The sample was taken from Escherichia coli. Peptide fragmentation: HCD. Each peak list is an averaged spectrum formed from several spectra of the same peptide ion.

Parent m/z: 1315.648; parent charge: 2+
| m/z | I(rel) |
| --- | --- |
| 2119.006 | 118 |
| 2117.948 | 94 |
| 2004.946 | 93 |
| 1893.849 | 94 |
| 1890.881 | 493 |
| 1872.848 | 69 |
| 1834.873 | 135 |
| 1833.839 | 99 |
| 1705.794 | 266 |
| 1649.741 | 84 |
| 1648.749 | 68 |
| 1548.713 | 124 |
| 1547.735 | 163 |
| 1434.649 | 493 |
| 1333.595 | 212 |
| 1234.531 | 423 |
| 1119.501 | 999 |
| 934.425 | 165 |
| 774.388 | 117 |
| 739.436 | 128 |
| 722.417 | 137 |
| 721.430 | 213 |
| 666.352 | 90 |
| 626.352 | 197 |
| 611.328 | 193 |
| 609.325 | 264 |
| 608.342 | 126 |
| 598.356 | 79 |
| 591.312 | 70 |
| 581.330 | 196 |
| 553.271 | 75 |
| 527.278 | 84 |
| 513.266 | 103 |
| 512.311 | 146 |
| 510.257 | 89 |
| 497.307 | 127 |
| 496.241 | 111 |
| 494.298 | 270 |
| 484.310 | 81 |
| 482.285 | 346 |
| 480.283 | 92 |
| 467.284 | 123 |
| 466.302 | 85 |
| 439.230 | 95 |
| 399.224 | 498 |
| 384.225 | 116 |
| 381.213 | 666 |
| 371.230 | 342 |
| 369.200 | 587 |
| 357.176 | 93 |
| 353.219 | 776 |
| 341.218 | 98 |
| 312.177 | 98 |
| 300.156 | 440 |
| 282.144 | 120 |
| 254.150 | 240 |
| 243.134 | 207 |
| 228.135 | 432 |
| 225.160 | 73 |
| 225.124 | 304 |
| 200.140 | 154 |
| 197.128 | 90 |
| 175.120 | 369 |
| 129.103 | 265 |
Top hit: ELGVIN[Deamidated]IGGAGTITVDGQC[Carbamidomethyl]YEIGHR [firm, 99%]
Mods: deamidation on N6 and carbamidomethylation on C19; Elemental formula: C112H180N32O39S; Monoisotopic mass: 2629.2806 Da; Organism: Escherichia coli; Residues the ladder does not order: E1-L2, N6-I7, G9-A10, G11-T12, G17-Q18
Marked peaks: y1 at 175.120; b2-H2O at 225.124; internal-IGG at 228.135; b2 at 243.134; b3-H2O at 282.144; b3 at 300.156; y2 at 312.177; y3 at 369.200; a4 at 371.230; b4-H2O at 381.213; b4 at 399.224; y4 at 482.285; a5 at 484.310; b5-H2O at 494.298; b5 at 512.311; b6-H2O at 609.325; y5 at 611.328; b7-H2O at 722.417; y6 at 774.388; y7 at 934.425; y9 at 1119.501; y10 at 1234.531; y11 at 1333.595; y12 at 1434.649; y13 at 1547.735; y13 M+1 at 1548.713; y15 at 1705.794; y17 at 1833.839; y18-H2O at 1872.848; y18 at 1890.881; y20 at 2119.006